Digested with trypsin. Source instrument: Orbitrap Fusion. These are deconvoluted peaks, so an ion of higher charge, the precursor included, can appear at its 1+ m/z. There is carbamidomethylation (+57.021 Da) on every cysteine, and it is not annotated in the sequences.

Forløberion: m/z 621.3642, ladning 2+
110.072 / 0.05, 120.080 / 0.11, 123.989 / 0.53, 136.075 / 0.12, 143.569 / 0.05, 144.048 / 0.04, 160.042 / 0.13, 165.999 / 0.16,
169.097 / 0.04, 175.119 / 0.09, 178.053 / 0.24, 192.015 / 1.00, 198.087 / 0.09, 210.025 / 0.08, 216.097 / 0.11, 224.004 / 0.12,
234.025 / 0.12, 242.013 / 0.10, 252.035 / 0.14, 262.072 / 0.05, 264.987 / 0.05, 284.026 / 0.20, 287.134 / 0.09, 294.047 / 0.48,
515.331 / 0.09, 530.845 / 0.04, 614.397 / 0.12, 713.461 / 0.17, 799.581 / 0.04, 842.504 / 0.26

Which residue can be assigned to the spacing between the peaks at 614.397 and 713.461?
The peaks are 99.064 apart, matching valine (V) with residue mass 99.068.

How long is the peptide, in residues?
It contains 13 residues.

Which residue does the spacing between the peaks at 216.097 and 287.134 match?
The gap is 71.037, which matches alanine (A), residue mass 71.037.

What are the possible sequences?
ASGALEVVLGGIR
Probability correct: 0.99

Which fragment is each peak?
175.119 y1, 198.087 b3-H2O, 216.097 b3, 287.134 b4, 515.331 y5, 614.397 y6, 713.461 y7, 842.504 y8

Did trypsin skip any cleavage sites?
Missed sites: 0.

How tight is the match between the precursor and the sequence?
theoretical_mz=621.3642; error=-0.1 ppm.